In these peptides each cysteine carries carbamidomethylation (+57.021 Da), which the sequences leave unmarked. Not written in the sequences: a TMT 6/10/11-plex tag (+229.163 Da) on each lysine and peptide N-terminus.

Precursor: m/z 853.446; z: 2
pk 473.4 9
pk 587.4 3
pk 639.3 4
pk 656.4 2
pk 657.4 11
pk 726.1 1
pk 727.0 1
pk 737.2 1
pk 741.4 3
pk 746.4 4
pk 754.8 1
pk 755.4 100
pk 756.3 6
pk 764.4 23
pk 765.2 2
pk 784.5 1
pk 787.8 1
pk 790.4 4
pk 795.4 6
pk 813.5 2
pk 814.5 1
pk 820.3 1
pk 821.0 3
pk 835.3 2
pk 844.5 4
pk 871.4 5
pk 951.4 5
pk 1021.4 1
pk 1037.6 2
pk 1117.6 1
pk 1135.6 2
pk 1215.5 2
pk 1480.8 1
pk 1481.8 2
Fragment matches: 657.4: y_4; 473.4: y_2; 951.4: b_4-H3PO4; 844.5: precursor-H2O++; 639.3: y_4-H2O; 587.4: b_1; 1135.6: b_6-H3PO4; 656.4: b_2-H3PO4; 784.5: b_3-H3PO4; 1021.4: y_7-H3PO4
Candidate peptides:
1. KS[+79.9663]QS[+79.9663]PSPK: 0.50
2. KS[+79.9663]QSPS[+79.9663]PK: 0.40
3. KSQS[+79.9663]PS[+79.9663]PK: 0.05
Measured neutral mass: 1704.877 Da

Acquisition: Sample origin: Homo sapiens. The sample: strain: HEK293T; material: cells; extract: phosphopeptide enrichment (Fe-NTA); fraction: 6. Proteins were digested with trypsin. Mass spectrometer Orbitrap Fusion Lumos, fragmentation CID. Fragment tolerance: 0.5 m/z.